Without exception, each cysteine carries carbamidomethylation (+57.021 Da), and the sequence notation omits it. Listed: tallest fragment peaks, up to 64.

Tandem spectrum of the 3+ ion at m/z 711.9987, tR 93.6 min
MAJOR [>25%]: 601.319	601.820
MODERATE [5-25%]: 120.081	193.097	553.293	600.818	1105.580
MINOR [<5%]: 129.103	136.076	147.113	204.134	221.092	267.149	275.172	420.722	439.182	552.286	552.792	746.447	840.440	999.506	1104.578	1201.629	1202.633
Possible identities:
1. FFDSACTMGAYHPLLFEK (confidence 60%)
2. something unlisted (confidence 40%)
Fragment ions: 120.081 = imm F, 267.149 = a2, 129.103 = y1-H2O, 136.076 = imm Y, 147.113 = y1, 746.447 = y6

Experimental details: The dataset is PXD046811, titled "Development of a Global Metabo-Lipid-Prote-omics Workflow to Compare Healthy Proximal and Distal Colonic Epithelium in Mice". Sample organism: Mus musculus. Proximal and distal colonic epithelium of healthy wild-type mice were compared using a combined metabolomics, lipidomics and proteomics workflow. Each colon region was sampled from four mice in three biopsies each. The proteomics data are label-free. Protease: trypsin. The peptide ions were fragmented by HCD; the mass spectrometer was Q Exactive HF-X.